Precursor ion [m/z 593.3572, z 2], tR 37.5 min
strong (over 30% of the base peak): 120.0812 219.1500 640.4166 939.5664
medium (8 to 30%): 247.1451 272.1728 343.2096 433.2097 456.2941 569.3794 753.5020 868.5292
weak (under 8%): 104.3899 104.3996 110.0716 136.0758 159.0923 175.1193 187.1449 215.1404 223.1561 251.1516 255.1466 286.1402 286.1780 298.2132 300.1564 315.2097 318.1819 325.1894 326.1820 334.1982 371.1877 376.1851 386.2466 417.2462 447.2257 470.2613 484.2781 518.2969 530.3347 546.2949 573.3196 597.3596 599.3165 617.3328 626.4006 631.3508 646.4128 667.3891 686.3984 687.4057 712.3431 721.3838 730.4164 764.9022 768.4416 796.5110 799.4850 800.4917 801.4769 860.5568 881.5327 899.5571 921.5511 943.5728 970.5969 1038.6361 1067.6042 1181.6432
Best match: FVADLALLAPR
Estimated confidence: 0.99
Formula: C56H92N14O14
Calculated monoisotopic mass: 1184.6917 Da
Precursor mass error: +6.8 ppm
Matched intensity: 80%
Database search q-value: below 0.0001
Protein match: AhpF family protein/thioredoxin reductase (DVU_0283, Q72FD1)
Location: 153-163
Order not fixed by the main ion series: none
Annotation: 175.12 (y1) | 272.17 (y2) | 343.21 (y3) | 456.29 (y4) | 569.38 (y5) | 640.42 (y6) | 753.50 (y7) | 868.53 (y8) | 939.57 (y9) | 1038.64 (y10) | 247.15 (b2) | 318.18 (b3) | 433.21 (b4) | 546.29 (b5) | 617.33 (b6) | 730.42 (b7) | 255.15 (y2-NH3) | 326.18 (y3-NH3) | 921.55 (y9-H2O) | 599.32 (b6-H2O) | 219.15 (a2) | 518.30 (a5) | 286.14 (internal VAD) | 298.21 (internal LAL) | 300.16 (internal ADL) | 120.08 (imm F)
Likely co-fragmented peptide: HLSPYNWLTHIIER, 3+, precursor 593.65. Ions: 251.15 (b2) | 417.25 (y3) | 530.33 (y4) | 667.39 (y5) | 712.34 (b6) | 768.44 (y6) | 1067.60 (y8) | 1181.64 (y9)

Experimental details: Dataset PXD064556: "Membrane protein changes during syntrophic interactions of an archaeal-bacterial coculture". Species in the dataset: Nitratidesulfovibrio vulgaris str. Hildenborough and Methanococcus maripaludis S2. Conditions of this sample: material: whole cells; medium: CCMA medium, anaerobic, 37 °C; time: stationary phase. Proteolysis: trypsin. Fragmentation: HCD; instrument: Orbitrap Exploris 480.